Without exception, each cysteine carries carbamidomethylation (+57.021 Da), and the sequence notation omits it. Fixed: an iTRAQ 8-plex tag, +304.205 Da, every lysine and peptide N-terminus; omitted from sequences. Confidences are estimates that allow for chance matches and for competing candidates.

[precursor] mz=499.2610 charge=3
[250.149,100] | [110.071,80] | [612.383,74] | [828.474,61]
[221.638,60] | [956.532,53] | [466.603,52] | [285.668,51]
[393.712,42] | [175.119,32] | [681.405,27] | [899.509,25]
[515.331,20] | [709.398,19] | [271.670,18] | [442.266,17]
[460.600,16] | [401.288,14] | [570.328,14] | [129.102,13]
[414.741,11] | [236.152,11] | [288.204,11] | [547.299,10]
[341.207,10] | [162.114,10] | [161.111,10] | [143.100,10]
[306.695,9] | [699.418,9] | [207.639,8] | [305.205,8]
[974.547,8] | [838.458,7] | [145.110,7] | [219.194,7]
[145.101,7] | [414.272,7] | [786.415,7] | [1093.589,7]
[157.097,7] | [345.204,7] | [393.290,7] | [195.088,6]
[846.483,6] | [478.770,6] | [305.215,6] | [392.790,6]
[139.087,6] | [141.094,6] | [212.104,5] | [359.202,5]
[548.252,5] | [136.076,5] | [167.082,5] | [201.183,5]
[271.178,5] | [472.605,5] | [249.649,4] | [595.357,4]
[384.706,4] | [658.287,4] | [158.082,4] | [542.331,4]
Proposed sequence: HGAFS[Phospho]PNLLR - confident
Modified residues: phosphorylation on S5; Precursor error: -2.6 ppm; Backbone bonds with an ion: 9 of 9; Measured neutral mass: 1494.761 Da; Order taken from the database: none
Labelled peaks:
[250.149,100] <b2²⁺> | [110.071,80] <immonium H> | [612.383,74] <y5> | [828.474,61] <y7-H3PO4>
[221.638,60] <b1²⁺> | [956.532,53] <y9-H3PO4> | [466.603,52] <precursor-H3PO4³⁺> | [285.668,51] <b3²⁺>
[393.712,42] <b5-H3PO4²⁺> | [175.119,32] <y1> | [681.405,27] <y6-H3PO4> | [899.509,25] <y8-H3PO4>
[515.331,20] <y4> | [709.398,19] <unknown> | [271.670,18] <unknown> | [442.266,17] <b1>
[460.600,16] <unknown> | [401.288,14] <y3> | [570.328,14] <b3> | [129.102,13] <unknown>
[414.741,11] <y7-H3PO4²⁺> | [236.152,11] <unknown> | [288.204,11] <y2> | [547.299,10] <unknown>
[341.207,10] <y6-H3PO4²⁺> | [162.114,10] <unknown> | [161.111,10] <unknown> | [143.100,10] <unknown>
[306.695,9] <y5²⁺> | [699.418,9] <unknown> | [207.639,8] <unknown> | [305.205,8] <unknown>
[974.547,8] <unknown> | [838.458,7] <unknown> | [145.110,7] <unknown> | [219.194,7] <unknown>
[145.101,7] <unknown> | [414.272,7] <a1> | [786.415,7] <b5-H3PO4> | [1093.589,7] <unknown>
[157.097,7] <unknown> | [345.204,7] <unknown> | [393.290,7] <unknown> | [195.088,6] <unknown>
[846.483,6] <unknown> | [478.770,6] <y9-H3PO4²⁺> | [305.215,6] <whole tag> | [392.790,6] <unknown>
[139.087,6] <unknown> | [141.094,6] <unknown> | [212.104,5] <internal-PN> | [359.202,5] <b4²⁺>
[548.252,5] <b7²⁺> | [136.076,5] <unknown> | [167.082,5] <unknown> | [201.183,5] <unknown>
[271.178,5] <y2-NH3> | [472.605,5] <unknown> | [249.649,4] <unknown> | [595.357,4] <y5-NH3>
[384.706,4] <unknown> | [658.287,4] <unknown> | [158.082,4] <unknown> | [542.331,4] <a3>

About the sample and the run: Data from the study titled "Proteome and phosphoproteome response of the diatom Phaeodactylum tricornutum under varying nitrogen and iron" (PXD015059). Taxon: Phaeodactylum tricornutum. Sample conditions: material: cells; fraction: fraction 2. Mass spectrometer: LTQ Orbitrap Velos.